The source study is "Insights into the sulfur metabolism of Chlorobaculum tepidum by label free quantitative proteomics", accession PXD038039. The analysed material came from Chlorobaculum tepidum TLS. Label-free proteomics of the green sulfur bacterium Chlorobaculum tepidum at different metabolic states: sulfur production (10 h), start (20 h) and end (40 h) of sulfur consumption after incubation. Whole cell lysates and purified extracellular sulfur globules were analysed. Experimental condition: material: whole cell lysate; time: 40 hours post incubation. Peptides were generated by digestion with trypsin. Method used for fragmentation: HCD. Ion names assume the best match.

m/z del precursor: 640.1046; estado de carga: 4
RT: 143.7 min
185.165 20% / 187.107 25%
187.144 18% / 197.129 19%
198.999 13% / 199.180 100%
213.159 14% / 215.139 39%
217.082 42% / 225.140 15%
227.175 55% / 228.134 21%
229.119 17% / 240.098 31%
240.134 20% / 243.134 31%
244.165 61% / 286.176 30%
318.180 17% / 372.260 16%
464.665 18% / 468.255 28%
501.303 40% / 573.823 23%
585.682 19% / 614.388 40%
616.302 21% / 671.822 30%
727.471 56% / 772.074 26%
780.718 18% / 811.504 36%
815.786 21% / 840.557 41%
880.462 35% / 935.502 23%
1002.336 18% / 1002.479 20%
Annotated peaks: 199.180 a2, 227.175 b2, 244.165 y2, 372.260 y3, 501.303 y4, 614.388 y5, 727.471 y6, 840.557 y7
Sequence: LLEQEGYKPVNVDTMLLLEKPK [90%]
Mods: none | Formula: C116H193N27O35S | Share of listed intensity explained: 37% | Protein: 2-C-methyl-D-erythritol 2,4-cyclodiphosphate synthase (ispF, Q8KC25) | Position in protein: 83-104 | Observed mass: 2556.389 Da | Stretches of unproven order: E3-M15, P21-K22